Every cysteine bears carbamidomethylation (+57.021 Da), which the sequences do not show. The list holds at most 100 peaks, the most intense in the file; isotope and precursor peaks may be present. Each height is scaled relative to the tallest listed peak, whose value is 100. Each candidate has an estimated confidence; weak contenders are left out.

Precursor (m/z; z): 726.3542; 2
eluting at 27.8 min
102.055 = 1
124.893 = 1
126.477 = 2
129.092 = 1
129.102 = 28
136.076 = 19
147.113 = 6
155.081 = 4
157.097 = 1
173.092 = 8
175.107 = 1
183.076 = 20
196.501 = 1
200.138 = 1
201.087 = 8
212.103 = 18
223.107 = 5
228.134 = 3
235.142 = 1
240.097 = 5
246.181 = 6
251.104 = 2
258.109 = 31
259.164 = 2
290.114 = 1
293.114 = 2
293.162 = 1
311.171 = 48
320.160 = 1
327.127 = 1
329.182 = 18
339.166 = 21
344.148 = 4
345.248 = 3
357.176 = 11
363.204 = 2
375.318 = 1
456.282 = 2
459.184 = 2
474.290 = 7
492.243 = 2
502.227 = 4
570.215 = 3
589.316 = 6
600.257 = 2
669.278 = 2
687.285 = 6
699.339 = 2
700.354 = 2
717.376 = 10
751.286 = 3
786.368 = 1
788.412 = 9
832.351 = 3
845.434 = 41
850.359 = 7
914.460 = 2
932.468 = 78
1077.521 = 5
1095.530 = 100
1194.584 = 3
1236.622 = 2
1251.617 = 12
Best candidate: EAGVYSGAQDEVVK - confident
Formula: C62H98N16O24; Theoretical neutral mass: 1450.6940 Da; Precursor error: -0.1 ppm; Intensity explained: 78%; Backbone bonds with an ion: 12 of 13; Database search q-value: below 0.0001; Organism: Sordaria macrospora; Observed mass: 1450.694 Da; Order not fixed by the main ion series: E1-A2
Explained peaks: y1 (147.11), y2 (246.18), y3 (345.25), y4 (474.29), y5 (589.32), y6 (717.38), y7 (788.41), y8 (845.43), y9 (932.47), y10 (1095.53), y12 (1251.62), b2 (201.09), b3 (258.11), b4 (357.18), y1-H2O (129.10), y4-H2O (456.28), y6-NH3 (700.35), y9-H2O (914.46), y10-H2O (1077.52), b2-H2O (183.08), b3-H2O (240.10), b4-H2O (339.17), b5-H2O (502.23), a1 (102.06), a2 (173.09), a4 (329.18), int(GV) (157.10), int(YS-CO) (223.11), int(AGV) (228.13), int(YS) (251.10), int(GVY) (320.16), Imm-Y (136.08)

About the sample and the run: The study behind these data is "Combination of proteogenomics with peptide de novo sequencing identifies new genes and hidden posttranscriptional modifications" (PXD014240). The sample comes from Sordaria macrospora. Sample details: strain: R19027 (wild type); genotype: wild type; genome: PRJNA391581; material: mycelium; time: 7 days; medium: BMM liquid medium; method: trypsin digestion, pH 8. Cleavage enzyme: trypsin.